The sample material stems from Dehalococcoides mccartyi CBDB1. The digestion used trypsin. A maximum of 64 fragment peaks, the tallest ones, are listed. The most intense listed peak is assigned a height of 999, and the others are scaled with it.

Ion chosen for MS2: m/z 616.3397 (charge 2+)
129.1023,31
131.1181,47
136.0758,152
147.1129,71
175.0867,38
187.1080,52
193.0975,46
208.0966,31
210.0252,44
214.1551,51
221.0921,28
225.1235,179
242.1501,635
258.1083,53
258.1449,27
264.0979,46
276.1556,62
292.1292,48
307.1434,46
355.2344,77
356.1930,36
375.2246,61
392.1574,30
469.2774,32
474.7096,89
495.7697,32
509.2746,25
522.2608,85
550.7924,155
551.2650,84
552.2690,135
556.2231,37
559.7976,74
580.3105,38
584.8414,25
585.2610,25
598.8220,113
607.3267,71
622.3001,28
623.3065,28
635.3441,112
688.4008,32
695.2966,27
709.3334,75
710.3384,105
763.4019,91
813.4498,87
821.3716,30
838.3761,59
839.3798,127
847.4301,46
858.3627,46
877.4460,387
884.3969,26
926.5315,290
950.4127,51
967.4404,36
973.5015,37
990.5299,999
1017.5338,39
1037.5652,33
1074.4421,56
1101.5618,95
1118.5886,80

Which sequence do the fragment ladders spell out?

Taking the precursor at m/z 616.3397 with its charge of 2+, we get a neutral mass of 1230.665 Da.

Starting from water plus a proton (19.018), the y series reads from the C-terminus:
y1 147.1129: +128.0951 = K
y2 276.1556: +129.0427 = E
y3 375.2246: +99.0690 = V
y4 522.2608: +147.0362 = M(+15.99)
y5 635.3441: +113.0833 = L/I
y6 763.4019: +128.0578 = Q
y7 877.4460: +114.0441 = N
y8 990.5299: +113.0839 = L/I
y9 1118.5886: +128.0587 = Q
Interval from the last y ion to the full peptide (MH+): 113.08 = L/I

b ions, from the N-terminus, starting at a proton (1.007):
b2 242.1501: +241.1428 = possibly L/I + Q (order not shown)
b3 355.2344: +113.0843 = L/I
b4 469.2774: +114.0430 = N

Sequence matched: IQLNQLM[+15.9949]VEK (theoretical mass 1230.664 Da). The ladders do not distinguish L from I.

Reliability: 99%
Fragment assignments:
147.1129	y1
276.1556	y2
375.2246	y3
522.2608	y4
635.3441	y5
763.4019	y6
877.4460	y7
990.5299	y8
495.7697	y8^2
1118.5886	y9
559.7976	y9^2
242.1501	b2
355.2344	b3
469.2774	b4
129.1023	y1-H2O
258.1449	y2-H2O
813.4498	y7-CH4SO
926.5315	y8-CH4SO
973.5015	y8-NH3
1101.5618	y9-NH3
550.7924	y9-H2O^2
225.1235	b2-NH3
580.3105	b5-NH3
214.1551	a2
356.1930	int QLN